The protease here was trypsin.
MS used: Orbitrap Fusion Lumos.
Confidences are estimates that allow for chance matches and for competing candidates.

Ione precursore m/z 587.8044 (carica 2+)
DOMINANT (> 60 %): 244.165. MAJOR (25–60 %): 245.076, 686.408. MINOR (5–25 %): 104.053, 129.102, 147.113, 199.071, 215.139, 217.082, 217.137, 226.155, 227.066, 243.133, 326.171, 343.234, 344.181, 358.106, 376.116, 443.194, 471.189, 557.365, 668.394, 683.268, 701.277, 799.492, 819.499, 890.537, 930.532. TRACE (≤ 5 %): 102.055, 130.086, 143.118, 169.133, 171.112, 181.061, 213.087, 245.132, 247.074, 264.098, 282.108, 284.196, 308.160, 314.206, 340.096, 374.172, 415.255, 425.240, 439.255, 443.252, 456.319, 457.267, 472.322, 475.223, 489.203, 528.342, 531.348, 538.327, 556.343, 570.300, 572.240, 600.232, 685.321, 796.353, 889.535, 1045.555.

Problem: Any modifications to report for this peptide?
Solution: No modification to report.

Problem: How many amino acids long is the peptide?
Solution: It contains 10 residues.

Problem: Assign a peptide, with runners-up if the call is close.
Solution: EDMLETLVPK
Conf.: 0.99

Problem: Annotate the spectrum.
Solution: 102.055 -> a1, 104.053 -> M immonium, 129.102 -> y1-H2O, 130.086 -> y1-NH3, 147.113 -> y1, 215.139 -> internal TL, 217.082 -> a2, 217.137 -> internal ML-CO, 226.155 -> y2-H2O, 227.066 -> b2-H2O, 243.133 -> internal LE, 244.165 -> y2, 245.076 -> b2, 245.132 -> internal ML, 247.074 -> internal DM, 314.206 -> internal TLV, 326.171 -> internal LET-H2O, 343.234 -> y3, 344.181 -> internal LET, 358.106 -> b3-H2O, 374.172 -> internal MLE, 376.116 -> b3, 443.252 -> internal ETLV, 456.319 -> y4, 457.267 -> internal LETL, 471.189 -> b4-H2O, 475.223 -> internal MLET, 489.203 -> b4, 557.365 -> y5, 600.232 -> b5-H2O, 668.394 -> y6-H2O, 686.408 -> y6, 701.277 -> b6-H2O, 799.492 -> y7, 930.532 -> y8, 1045.555 -> y9

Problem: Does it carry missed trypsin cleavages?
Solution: Count: 0.